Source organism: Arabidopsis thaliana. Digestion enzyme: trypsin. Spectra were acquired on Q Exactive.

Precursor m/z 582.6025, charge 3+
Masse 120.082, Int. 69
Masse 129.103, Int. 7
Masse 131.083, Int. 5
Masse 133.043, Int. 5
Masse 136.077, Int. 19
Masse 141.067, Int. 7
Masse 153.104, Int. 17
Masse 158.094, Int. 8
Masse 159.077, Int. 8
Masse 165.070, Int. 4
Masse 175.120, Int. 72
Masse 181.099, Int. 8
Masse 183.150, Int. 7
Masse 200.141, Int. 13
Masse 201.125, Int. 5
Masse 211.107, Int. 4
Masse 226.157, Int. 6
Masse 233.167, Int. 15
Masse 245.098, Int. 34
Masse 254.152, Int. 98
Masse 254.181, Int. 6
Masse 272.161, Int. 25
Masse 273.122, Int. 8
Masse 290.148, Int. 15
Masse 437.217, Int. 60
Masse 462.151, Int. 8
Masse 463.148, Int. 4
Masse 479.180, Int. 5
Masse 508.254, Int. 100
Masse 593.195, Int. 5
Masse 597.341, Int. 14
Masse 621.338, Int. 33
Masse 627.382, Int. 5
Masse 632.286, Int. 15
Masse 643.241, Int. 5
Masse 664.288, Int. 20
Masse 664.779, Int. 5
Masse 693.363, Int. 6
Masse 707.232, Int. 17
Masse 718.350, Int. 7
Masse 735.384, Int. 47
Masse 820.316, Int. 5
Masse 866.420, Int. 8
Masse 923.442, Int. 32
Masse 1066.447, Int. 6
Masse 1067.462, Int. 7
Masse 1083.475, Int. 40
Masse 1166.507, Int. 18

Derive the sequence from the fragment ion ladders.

The precursor is at m/z 582.6025, its charge is 3+, and its neutral mass is 1744.786 Da.

y series (read from the C-terminus; start 19.018, water plus a proton):
y1 175.120: +156.102 = R
y2 290.148: +115.028 = D
y3 437.217: +147.069 = F
y4 508.254: +71.037 = A
y5 621.338: +113.084 = L/I
y6 735.384: +114.046 = N
y7 866.420: +131.036 = M
y8 923.442: +57.022 = G
y9 1083.475: +160.033 = C(+57.02)
The gap from the last y ion to the whole peptide (MH+) is 662.32, which corresponds to an open gap

Reading the b ions from the N-terminus, with a proton (1.007) as the start:
b2 159.077: +158.070 = a gap that could be A + S, or G + T
b3 272.161: +113.084 = L/I

b 272.161 plus y 1083.475 differs from the neutral mass plus two protons by 391.16 = an open gap

Result: {158.070}L{391.16}C(+57.02)GMNLAFDR, incomplete where a mass is shown. L = Leu or Ile.

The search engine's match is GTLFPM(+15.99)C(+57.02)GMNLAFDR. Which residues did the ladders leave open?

158.070 Da is GT, whose residues add up to 158.069.
391.16 Da is FPM(+15.99), whose residues add up to 391.157.
Calculated mass 1744.774 Da; observed 1744.786 Da.

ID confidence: 99%
Annotation:
| m/z | ion |
|---|---|
| 508.254 | y4+ |
| 254.152 | b3-H2O+ |
| 175.120 | y1+ |
| 120.082 | immonium F |
| 437.217 | y3+ |
| 735.384 | y6+ |
| 1083.475 | y9+ |
| 245.098 | PM(+15.99) internal |
| 621.338 | y5+ |
| 923.442 | y8+ |
| 272.161 | b3+ |
| 664.288 | y11++ |
| 1166.507 | y10-CH4SO+ |
| 707.232 | PM(+15.99)C(+57.02)GMN internal |
| 632.286 | y11-CH4SO++ |
| 290.148 | y2+ |
| 159.077 | b2+ |
| 462.151 | PM(+15.99)C(+57.02)G internal |
| 273.122 | y2-NH3+ |
| 866.420 | y7+ |
| 158.094 | y1-NH3+ |
| 718.350 | y6-NH3+ |
| 141.067 | b2-H2O+ |
| 1066.447 | y9-NH3+ |
| 131.083 | a2+ |
| 133.043 | immonium C(cam) |
| 593.195 | PM(+15.99)C(+57.02)GM internal |
| 463.148 | C(+57.02)GMN internal |